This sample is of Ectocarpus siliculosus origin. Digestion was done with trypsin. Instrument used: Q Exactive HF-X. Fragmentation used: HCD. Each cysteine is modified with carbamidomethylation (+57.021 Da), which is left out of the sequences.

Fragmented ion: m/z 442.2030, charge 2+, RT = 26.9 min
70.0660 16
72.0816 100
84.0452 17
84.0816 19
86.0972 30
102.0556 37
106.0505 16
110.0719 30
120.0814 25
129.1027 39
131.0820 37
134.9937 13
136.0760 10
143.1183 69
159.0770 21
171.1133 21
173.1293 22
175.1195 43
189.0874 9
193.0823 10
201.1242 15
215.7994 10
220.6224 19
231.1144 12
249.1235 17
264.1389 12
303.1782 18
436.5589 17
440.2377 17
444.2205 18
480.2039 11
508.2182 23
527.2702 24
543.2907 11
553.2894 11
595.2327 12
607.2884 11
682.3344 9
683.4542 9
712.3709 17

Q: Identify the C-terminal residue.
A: Arginine (R).

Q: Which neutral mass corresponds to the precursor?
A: The m/z less the proton mass (1.00728), all multiplied by 2, is 882.391 Da.

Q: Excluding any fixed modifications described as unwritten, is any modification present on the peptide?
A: Yes, namely oxidation on M6.

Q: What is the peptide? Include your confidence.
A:
- EFVGEM[+15.9949]R 95%

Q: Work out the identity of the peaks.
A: 72.0816 imm V | 84.0452 imm E-18 | 102.0556 a1 | 120.0814 imm F | 175.1195 y1 | 249.1235 a2 | 444.2205 y4-64 | 508.2182 y4 | 543.2907 y5-64 | 607.2884 y5

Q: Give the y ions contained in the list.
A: y1, y4 and y5.

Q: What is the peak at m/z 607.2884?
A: The peak at m/z 607.2884 is y5: the last 5 residues (VGEMR), charge 1+.